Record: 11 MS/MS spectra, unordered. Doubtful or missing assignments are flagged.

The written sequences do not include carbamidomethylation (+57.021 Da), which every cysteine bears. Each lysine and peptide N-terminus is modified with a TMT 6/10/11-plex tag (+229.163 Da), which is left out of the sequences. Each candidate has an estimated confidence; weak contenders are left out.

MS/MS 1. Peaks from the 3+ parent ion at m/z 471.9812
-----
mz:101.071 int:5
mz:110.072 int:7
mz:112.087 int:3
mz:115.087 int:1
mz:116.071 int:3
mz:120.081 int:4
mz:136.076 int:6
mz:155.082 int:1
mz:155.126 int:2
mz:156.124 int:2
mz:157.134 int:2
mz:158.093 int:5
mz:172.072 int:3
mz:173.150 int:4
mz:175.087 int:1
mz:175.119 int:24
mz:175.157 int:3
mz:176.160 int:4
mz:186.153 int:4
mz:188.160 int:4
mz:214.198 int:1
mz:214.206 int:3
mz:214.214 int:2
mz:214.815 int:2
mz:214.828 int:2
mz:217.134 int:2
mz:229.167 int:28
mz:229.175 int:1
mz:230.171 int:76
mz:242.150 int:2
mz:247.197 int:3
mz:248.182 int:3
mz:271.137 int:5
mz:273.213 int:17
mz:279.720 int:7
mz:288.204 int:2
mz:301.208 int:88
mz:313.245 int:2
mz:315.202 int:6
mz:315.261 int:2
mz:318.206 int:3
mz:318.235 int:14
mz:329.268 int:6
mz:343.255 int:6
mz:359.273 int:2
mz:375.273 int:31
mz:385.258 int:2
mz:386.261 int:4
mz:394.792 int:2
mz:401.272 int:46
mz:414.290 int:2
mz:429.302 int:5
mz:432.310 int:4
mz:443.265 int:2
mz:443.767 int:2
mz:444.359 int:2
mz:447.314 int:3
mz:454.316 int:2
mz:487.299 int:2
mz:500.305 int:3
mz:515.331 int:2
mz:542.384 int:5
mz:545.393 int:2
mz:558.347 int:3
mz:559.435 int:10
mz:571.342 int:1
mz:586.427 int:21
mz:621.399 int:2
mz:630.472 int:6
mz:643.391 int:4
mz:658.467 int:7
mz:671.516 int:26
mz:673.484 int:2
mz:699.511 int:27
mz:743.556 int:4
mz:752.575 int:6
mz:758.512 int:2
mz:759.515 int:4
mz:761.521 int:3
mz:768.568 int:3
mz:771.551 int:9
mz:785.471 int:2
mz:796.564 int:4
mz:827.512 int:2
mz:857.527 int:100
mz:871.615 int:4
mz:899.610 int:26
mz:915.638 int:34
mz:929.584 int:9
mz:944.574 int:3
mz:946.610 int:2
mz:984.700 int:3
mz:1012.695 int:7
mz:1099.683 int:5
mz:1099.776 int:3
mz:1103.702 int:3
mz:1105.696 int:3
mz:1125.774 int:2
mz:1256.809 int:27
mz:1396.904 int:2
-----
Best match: KAIQIINR, probability 0.90
Fragment matches: immonium Q (101.07); immonium R-NH3 (112.09); y1-NH3 (158.09); y1 (175.12); tag ion (230.17); y4 (515.33); a1 (559.44); a2 (630.47); y5 (643.39); b2 (658.47); a3 (743.56); b3 (771.55); y7 (827.51); a4 (871.62); b4 (899.61); a5 (984.70); b5 (1012.70); b6 (1125.77)

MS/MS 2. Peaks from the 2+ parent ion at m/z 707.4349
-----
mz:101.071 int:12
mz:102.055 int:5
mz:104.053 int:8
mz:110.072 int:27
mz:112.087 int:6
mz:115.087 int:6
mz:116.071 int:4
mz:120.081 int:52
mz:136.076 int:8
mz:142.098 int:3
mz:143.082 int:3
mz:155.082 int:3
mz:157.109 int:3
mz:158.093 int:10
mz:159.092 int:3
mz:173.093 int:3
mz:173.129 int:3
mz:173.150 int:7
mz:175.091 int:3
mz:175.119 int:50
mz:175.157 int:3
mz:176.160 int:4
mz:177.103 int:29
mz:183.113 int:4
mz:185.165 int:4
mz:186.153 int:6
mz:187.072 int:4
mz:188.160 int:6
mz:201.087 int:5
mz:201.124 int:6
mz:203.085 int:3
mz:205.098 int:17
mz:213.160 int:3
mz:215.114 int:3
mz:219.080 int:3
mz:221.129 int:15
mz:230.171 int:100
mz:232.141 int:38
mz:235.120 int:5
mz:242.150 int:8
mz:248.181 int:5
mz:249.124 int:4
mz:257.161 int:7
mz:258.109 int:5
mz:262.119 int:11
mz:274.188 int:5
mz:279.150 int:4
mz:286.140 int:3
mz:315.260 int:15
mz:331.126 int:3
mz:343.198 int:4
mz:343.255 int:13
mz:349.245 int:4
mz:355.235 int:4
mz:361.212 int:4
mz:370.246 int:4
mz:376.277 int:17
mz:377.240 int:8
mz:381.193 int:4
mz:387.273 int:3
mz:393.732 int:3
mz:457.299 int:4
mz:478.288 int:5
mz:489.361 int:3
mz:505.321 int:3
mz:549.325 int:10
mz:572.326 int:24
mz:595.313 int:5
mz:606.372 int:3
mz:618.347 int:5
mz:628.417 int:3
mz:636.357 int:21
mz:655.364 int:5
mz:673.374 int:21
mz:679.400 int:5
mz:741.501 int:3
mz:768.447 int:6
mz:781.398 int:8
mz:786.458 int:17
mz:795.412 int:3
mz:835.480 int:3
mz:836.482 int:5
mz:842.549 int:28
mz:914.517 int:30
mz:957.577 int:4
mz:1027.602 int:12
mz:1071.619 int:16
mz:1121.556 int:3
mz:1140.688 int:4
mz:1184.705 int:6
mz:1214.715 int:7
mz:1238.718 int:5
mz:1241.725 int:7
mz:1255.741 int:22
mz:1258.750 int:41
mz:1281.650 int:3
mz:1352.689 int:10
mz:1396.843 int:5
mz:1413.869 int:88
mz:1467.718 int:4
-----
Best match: LNDTIQLLVR, probability 0.99
Fragment matches: immonium Q (101.07); immonium R-NH3 (112.09); y1-H2O (157.11); y1-NH3 (158.09); y1 (175.12); tag ion (230.17); y2-NH3 (257.16); y2 (274.19); a1 (315.26); internal NDT (331.13); internal TIQ (343.20); b1 (343.26); internal IQL (355.24); y3-NH3 (370.25); y3 (387.27); b2 (457.30); b3 (572.33); y5 (628.42); b4-H2O (655.36); b4 (673.37); y6 (741.50); b5-H2O (768.45); b5 (786.46); y7 (842.55); b6 (914.52); y8 (957.58); b7 (1027.60); y9 (1071.62); b8 (1140.69); precursor (1413.87)

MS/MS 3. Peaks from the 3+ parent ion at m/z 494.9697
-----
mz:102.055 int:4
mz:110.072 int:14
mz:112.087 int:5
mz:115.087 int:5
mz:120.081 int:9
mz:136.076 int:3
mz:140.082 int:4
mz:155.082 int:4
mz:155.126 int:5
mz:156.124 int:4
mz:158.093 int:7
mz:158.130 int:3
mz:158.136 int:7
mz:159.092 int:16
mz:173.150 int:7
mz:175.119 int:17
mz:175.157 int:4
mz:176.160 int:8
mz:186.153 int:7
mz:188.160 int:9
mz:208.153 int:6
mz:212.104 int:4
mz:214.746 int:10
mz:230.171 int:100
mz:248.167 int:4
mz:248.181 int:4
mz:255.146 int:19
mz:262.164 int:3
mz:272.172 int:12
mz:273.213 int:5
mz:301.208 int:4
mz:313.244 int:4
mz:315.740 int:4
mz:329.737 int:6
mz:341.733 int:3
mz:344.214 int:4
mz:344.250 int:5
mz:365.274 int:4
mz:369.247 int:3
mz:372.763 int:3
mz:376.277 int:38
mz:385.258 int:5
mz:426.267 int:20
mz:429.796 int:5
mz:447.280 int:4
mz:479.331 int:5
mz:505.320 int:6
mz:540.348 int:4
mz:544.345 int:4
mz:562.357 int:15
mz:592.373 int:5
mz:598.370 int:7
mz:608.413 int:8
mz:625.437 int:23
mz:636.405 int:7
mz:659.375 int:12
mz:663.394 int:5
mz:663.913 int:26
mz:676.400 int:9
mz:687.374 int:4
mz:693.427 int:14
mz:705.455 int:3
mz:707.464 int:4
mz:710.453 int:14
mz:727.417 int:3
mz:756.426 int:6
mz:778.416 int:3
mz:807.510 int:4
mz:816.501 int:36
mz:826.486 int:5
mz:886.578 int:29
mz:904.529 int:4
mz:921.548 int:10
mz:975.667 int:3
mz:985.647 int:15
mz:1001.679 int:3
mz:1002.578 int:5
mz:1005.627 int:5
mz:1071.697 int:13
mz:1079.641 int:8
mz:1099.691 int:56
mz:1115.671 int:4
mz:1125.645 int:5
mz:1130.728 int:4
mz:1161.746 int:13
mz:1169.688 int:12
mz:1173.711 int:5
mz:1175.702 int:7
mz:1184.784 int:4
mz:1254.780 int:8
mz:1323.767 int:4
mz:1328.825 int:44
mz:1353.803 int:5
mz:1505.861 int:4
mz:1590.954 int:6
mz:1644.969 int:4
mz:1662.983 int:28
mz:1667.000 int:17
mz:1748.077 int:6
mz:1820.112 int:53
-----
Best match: RGPLGPNWK, probability 0.99
Fragment matches: immonium R-NH3 (112.09); immonium W (159.09); tag ion (230.17); b3-NH3++ (262.16); y1 (376.28); b2-NH3 (426.27); b3 (540.35); y2-H2O (544.35); y2 (562.36); b4-NH3 (636.41); y3-NH3 (659.38); y3 (676.40); b5-NH3 (693.43); b5 (710.45); y4-NH3 (756.43); b6 (807.51); b7-NH3 (904.53); b7 (921.55)

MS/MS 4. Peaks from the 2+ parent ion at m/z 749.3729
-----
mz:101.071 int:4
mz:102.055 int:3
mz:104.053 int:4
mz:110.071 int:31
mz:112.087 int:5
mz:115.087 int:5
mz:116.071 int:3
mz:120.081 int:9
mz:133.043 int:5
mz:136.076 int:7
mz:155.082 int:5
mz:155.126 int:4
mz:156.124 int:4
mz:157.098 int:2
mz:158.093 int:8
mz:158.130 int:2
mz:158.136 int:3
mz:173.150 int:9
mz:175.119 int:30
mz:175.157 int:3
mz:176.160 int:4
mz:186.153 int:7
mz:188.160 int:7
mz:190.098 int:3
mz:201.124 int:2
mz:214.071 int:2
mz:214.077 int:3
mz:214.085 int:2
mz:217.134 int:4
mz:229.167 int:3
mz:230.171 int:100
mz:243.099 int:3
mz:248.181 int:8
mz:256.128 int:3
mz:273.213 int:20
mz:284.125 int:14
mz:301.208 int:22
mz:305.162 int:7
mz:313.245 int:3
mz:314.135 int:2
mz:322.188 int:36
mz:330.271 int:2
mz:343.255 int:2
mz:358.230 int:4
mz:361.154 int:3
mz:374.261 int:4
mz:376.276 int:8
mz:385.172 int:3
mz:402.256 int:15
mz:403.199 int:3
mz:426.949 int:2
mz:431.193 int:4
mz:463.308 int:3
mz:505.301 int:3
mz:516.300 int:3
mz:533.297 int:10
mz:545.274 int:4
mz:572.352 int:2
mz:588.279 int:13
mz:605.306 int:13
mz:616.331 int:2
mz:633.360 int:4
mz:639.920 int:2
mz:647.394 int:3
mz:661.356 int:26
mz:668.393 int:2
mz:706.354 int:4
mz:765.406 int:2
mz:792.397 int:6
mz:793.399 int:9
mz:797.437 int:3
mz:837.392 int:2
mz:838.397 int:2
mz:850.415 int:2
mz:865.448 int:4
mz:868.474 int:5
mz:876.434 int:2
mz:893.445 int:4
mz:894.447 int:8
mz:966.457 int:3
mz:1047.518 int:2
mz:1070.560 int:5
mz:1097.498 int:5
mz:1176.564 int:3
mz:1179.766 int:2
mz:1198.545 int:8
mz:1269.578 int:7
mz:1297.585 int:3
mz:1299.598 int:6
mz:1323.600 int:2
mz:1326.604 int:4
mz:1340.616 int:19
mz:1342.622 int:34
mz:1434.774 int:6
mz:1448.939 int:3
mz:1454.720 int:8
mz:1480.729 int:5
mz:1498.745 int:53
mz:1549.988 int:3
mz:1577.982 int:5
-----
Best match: ATMQMTPGEFR, probability 0.99
Fragment matches: immonium Q (101.07); immonium E (102.06); immonium M (104.05); immonium R-NH3 (112.09); immonium F (120.08); y1-NH3 (158.09); y1 (175.12); tag ion (230.17); internal TPG (256.13); a1 (273.21); internal PGE (284.13); b1 (301.21); y2-NH3 (305.16); y2 (322.19); internal TMQ (361.15); a2 (374.26); internal TPGE (385.17); b2 (402.26); internal PGEF (431.19); a3 (505.30); b3 (533.30); y5-NH3 (588.28); y5 (605.31); a4 (633.36); b4 (661.36); y6 (706.35); b5 (792.40); y7 (837.39); a6 (865.45); b6 (893.45); b8 (1047.52); b9 (1176.56)

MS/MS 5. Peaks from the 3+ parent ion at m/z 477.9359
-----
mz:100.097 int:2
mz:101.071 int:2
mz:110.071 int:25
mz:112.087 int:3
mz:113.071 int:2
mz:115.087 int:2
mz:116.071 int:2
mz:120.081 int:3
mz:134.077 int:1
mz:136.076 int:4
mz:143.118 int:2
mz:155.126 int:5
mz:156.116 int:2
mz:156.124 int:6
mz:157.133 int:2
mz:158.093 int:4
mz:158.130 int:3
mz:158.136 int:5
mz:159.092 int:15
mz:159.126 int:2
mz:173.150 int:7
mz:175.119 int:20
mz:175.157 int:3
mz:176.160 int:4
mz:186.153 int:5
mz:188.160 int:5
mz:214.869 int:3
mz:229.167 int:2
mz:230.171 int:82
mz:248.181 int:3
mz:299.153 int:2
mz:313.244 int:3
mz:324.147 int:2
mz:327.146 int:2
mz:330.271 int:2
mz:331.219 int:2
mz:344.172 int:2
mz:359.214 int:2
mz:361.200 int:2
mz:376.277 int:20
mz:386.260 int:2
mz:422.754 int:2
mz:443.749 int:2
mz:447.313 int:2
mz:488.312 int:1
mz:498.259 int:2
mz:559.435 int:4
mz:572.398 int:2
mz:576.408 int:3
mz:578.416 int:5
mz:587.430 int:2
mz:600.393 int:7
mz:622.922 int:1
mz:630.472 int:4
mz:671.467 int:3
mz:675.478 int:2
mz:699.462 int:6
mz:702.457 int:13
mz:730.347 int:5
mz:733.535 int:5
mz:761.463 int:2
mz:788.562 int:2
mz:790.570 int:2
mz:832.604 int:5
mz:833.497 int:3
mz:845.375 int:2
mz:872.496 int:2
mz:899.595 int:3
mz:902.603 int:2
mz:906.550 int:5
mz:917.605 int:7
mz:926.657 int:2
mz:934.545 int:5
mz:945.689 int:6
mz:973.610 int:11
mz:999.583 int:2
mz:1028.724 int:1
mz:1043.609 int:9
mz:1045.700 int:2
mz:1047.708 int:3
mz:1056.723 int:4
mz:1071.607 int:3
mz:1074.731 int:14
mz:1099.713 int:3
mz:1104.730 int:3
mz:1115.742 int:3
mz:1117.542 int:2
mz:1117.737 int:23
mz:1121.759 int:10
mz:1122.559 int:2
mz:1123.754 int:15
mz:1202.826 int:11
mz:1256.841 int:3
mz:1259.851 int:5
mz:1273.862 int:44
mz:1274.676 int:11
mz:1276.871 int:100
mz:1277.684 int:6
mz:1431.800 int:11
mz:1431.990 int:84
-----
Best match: KDMTHWR, probability 0.90
Fragment matches: immonium H (110.07); immonium R-NH3 (112.09); y1-NH3 (158.09); immonium W (159.09); y1 (175.12); tag ion (230.17); y2-NH3 (344.17); y2 (361.20); y3 (498.26); a1 (559.44); b1 (587.43); b2 (702.46); y5 (730.35); b3 (833.50); y6 (845.38); a4 (906.55); b4 (934.55); a5 (1043.61); b5 (1071.61); precursor (1431.80)

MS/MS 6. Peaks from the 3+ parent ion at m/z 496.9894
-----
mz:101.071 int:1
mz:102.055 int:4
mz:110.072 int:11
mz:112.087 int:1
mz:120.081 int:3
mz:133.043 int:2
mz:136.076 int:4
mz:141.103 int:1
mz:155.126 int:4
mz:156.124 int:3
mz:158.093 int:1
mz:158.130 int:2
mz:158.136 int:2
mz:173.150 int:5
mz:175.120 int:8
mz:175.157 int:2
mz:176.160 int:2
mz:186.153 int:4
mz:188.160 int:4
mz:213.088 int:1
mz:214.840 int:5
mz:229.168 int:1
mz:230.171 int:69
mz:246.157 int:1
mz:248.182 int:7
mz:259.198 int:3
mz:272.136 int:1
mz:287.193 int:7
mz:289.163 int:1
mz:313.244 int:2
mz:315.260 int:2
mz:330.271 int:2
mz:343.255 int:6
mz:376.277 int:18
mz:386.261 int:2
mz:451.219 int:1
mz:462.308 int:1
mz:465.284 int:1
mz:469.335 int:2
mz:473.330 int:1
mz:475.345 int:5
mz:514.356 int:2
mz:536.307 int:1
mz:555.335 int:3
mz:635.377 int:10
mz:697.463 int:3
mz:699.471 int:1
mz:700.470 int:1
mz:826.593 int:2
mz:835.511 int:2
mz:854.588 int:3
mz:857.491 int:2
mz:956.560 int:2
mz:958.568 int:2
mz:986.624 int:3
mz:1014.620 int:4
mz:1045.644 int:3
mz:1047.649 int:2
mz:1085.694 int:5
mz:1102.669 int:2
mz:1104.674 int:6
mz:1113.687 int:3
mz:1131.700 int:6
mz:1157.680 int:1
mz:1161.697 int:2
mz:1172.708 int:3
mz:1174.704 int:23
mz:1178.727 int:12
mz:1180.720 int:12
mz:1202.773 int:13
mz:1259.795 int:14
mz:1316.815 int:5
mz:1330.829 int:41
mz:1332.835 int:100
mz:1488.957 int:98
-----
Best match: GPLKCVK, probability 0.90
Fragment matches: immonium C(cam) (133.04); tag ion (230.17); a1 (259.20); b1 (287.19); y1 (376.28); a3 (469.34); y2 (475.35); y3 (635.38); a4 (826.59); b4 (854.59); a5 (986.62); b5 (1014.62); a6 (1085.69); b6 (1113.69); y6 (1202.77); precursor (1488.96)

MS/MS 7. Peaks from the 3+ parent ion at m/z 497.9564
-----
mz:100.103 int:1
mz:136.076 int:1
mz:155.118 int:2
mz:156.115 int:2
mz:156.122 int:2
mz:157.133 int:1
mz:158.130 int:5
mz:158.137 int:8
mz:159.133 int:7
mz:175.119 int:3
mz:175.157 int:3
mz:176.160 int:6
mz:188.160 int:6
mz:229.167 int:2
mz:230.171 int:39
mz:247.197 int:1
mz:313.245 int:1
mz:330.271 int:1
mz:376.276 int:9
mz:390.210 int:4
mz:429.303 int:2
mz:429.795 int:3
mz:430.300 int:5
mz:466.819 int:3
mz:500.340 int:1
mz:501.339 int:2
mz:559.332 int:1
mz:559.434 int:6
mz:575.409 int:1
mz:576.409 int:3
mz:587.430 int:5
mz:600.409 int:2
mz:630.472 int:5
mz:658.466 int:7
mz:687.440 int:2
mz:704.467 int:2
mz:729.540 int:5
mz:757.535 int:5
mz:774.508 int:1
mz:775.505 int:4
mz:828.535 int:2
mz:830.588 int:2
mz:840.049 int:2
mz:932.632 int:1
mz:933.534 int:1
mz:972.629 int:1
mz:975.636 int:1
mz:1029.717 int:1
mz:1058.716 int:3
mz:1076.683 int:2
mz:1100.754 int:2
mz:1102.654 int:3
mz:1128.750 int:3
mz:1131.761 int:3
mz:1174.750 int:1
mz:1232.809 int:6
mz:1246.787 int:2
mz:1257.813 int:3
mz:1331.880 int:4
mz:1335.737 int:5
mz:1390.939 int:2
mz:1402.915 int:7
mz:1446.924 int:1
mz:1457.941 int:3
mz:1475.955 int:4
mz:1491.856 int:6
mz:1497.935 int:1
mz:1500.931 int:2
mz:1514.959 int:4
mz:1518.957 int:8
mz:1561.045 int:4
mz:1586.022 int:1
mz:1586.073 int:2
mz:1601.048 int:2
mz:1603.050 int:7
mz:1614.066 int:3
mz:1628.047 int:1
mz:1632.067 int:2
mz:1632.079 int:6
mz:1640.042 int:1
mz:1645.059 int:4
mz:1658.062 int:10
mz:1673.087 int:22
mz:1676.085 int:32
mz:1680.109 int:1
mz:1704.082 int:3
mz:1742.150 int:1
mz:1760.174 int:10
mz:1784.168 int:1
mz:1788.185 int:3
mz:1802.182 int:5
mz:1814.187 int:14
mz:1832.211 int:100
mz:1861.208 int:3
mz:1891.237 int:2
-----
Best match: ITDKADTNR, probability 0.80; alternatively something else, probability 0.20
Fragment matches: y1 (175.12); tag ion (230.17); y3 (390.21); b3 (559.33); y6 (933.53); b6 (1102.65); precursor (1491.86)

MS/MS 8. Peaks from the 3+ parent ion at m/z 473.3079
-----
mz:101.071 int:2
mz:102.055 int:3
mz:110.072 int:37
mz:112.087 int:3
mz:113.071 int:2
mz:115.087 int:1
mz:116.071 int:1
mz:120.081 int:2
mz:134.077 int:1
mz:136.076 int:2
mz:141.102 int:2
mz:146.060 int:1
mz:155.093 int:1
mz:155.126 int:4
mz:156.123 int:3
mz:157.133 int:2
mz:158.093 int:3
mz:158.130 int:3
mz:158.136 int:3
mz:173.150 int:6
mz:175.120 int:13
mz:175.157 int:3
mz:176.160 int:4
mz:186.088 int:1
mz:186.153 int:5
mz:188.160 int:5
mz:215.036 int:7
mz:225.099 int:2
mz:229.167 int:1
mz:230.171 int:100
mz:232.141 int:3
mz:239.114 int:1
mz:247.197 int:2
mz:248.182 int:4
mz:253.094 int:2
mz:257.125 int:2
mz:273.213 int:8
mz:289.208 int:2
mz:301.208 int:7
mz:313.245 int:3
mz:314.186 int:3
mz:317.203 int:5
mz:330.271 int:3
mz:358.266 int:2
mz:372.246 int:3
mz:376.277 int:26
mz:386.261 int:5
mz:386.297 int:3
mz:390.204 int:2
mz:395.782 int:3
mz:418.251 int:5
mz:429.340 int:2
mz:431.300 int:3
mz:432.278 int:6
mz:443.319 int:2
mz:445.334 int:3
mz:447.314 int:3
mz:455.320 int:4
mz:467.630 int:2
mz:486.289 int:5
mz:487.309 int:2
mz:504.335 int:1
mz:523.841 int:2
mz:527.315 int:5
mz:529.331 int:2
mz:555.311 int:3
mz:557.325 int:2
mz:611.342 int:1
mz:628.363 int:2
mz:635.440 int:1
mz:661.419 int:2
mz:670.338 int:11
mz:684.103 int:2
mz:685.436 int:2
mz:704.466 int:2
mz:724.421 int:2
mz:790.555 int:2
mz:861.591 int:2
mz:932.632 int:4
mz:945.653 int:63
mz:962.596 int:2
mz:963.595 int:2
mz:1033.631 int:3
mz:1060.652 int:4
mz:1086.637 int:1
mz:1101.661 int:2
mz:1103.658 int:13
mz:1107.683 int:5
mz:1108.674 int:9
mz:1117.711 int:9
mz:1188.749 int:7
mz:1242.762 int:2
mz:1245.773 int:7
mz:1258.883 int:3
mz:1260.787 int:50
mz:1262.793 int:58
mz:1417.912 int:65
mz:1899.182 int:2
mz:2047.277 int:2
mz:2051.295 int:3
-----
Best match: AANAAGKK, probability 0.90
Fragment matches: tag ion (230.17); a1 (273.21); b1 (301.21); y1-H2O (358.27); b2 (372.25); y1 (376.28); y3++ (395.78); y4++ (431.30); precursor-NH3+++ (467.63); b3 (486.29); y6++ (523.84); a4 (529.33); b4 (557.33); b5-NH3 (611.34); b5 (628.36); y3 (790.56); y4 (861.59); y5 (932.63); y7 (1117.71); precursor (1417.91)

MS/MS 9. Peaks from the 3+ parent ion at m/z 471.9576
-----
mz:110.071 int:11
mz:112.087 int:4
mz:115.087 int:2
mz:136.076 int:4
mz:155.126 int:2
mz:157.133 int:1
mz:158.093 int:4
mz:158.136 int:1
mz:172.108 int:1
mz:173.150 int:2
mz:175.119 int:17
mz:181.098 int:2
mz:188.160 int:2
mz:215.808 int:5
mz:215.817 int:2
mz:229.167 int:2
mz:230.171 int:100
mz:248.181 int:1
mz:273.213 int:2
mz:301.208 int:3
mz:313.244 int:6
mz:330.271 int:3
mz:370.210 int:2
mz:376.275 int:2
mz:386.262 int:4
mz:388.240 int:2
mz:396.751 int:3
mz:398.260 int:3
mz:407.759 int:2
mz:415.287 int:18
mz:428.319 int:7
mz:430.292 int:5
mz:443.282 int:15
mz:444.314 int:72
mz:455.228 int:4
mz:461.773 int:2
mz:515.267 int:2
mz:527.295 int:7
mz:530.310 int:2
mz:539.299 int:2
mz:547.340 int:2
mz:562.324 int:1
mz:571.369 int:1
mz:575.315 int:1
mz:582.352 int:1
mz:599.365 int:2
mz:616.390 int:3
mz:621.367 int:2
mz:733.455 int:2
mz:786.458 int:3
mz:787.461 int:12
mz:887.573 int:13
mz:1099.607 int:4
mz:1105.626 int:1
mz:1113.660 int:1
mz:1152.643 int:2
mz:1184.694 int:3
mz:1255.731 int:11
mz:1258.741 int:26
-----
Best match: ASAAKPPTGR, probability 0.90
Fragment matches: immonium R-NH3 (112.09); y1-NH3 (158.09); y1 (175.12); tag ion (230.17); a1 (273.21); b1 (301.21); b2 (388.24); y5 (527.30); b4 (530.31); b5 (887.57); y9 (1113.66)

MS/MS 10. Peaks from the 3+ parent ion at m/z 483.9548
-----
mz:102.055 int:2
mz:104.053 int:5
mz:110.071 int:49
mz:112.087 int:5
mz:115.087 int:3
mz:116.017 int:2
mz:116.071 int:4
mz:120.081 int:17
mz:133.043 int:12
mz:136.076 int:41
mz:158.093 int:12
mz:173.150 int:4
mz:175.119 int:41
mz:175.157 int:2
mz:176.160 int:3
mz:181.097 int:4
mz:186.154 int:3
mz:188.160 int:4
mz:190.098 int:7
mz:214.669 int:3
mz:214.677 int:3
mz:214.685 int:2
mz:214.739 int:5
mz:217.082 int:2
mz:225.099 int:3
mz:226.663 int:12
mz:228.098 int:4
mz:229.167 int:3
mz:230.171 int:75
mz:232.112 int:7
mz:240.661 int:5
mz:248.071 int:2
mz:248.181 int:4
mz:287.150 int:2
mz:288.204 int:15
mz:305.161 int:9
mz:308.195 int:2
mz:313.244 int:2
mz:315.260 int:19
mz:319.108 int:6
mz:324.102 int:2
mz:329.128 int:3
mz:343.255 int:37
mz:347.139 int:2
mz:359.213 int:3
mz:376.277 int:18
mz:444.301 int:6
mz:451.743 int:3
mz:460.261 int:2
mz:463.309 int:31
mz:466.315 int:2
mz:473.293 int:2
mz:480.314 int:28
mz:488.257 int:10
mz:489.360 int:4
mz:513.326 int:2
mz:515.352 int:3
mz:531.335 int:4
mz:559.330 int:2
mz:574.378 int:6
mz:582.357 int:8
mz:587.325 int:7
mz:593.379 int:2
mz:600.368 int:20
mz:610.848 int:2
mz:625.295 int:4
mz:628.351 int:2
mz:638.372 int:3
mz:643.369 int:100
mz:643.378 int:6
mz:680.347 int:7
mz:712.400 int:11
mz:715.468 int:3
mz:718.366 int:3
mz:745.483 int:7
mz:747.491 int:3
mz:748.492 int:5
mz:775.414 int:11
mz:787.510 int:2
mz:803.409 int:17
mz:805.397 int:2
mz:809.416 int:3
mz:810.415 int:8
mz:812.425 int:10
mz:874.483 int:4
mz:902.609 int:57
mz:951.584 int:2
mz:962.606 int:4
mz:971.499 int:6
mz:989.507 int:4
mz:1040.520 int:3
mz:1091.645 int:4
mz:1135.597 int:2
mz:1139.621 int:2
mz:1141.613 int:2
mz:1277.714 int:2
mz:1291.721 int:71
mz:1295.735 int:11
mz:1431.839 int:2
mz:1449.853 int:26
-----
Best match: EEVMSLKR, probability 0.90
Fragment matches: immonium E (102.06); immonium M (104.05); immonium R-NH3 (112.09); y1-NH3 (158.09); y1 (175.12); tag ion (230.17); b1 (359.21); a2 (460.26); y6-NH3++ (473.29); b2 (488.26); y2-NH3 (515.35); a3 (559.33); b3 (587.33); b7++ (638.37); y4-NH3 (715.47); b4 (718.37); b5 (805.40); y6 (962.61); y7 (1091.65); precursor (1449.85)

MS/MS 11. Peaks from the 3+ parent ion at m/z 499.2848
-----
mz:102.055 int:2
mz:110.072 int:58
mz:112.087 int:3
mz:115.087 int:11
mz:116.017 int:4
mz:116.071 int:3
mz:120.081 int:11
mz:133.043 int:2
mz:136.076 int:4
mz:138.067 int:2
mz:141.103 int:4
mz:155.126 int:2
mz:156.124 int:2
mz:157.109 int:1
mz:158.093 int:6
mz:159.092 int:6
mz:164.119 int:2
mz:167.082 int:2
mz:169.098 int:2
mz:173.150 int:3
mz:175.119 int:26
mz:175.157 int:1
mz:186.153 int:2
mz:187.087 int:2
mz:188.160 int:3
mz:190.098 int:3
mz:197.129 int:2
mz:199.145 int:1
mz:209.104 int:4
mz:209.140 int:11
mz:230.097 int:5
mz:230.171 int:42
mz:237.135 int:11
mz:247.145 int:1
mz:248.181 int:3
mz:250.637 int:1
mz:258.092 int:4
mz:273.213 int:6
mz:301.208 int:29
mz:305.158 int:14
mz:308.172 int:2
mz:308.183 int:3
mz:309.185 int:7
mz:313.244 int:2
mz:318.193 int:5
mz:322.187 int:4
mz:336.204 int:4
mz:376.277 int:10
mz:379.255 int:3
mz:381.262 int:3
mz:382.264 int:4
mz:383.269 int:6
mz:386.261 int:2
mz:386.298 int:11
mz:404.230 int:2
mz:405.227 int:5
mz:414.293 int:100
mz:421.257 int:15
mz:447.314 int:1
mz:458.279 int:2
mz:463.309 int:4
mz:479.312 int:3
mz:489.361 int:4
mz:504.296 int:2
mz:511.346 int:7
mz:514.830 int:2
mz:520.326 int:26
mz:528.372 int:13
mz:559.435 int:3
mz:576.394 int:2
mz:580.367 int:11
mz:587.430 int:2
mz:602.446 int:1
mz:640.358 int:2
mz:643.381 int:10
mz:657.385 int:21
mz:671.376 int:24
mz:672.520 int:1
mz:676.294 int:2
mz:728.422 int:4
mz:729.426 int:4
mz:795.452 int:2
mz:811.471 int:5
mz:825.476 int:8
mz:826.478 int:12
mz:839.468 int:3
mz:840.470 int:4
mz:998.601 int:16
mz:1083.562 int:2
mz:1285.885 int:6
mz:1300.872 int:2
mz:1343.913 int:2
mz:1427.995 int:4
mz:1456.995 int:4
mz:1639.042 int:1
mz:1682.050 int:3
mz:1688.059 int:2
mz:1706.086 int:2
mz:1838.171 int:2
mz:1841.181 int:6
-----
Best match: ALPCPAHVVFR, probability 0.99
Fragment matches: immonium H (110.07); immonium R-NH3 (112.09); immonium F (120.08); immonium C(cam) (133.04); internal PA-CO (141.10); y1-H2O (157.11); y1-NH3 (158.09); internal PA (169.10); y1 (175.12); internal VV (199.15); internal AH (209.10); internal HV-CO (209.14); internal PC-CO (230.10); tag ion (230.17); internal HV (237.14); internal VF (247.15); internal PC (258.09); a1 (273.21); b1 (301.21); y2-NH3 (305.16); internal AHV (308.17); y2 (322.19); internal HVV (336.20); a2 (386.30); y3-NH3 (404.23); internal PAHV (405.23); b2 (414.29); y3 (421.26); internal PAHVV (504.30); b3 (511.35); y4 (520.33); y5-NH3 (640.36); a4 (643.38); y5 (657.39); b4 (671.38); y6 (728.42); a6 (811.47); y7 (825.48); b6 (839.47)

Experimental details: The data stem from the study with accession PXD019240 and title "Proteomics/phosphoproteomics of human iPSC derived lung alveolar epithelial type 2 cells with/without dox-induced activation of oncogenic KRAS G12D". Sample organism: Homo sapiens. Protease used: trypsin. Source instrument: Q Exactive HF-X. Multiply charged fragments may be listed at their singly charged m/z, since the data were charge-deconvoluted.